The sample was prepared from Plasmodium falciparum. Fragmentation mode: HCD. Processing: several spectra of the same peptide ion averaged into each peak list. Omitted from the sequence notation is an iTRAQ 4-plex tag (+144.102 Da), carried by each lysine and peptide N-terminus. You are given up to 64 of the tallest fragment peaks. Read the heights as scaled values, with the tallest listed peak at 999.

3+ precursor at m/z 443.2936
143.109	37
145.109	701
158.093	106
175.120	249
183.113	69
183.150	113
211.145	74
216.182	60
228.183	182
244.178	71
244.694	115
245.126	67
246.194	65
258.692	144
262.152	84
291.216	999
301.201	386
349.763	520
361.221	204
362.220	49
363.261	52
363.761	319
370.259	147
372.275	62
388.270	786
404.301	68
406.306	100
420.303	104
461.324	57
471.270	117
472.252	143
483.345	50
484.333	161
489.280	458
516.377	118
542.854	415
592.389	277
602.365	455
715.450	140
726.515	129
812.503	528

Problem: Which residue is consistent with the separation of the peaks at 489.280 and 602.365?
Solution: The step is 113.085; leucine or isoleucine (L/I) has residue mass 113.084 and matches it.

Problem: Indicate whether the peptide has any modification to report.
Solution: No reportable modification.

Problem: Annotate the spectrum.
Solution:
mz,ion
175.12,y1 +R
262.15,y2 +S
361.22,y3 +V
489.28,y4 +Q
602.37,y5 +L
715.45,y6 +L
812.50,y7 +P
542.85,y8++ +K
244.18,b1 +V
516.38,b2 +K
258.69,b2++
726.52,b4 +PL
363.76,b4++
420.30,b5++ +L
484.33,b6++ +Q
158.09,y1-NH3
245.13,y2-NH3
471.27,y4-H2O
472.25,y4-NH3
216.18,a1
183.15,internal PL-CO
211.15,internal PL
370.26,internal KP
483.35,internal KPL
145.11,intact tag
362.22,y3 isotope

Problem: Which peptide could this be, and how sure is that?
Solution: VKPLLQVSR
Reliability: 99%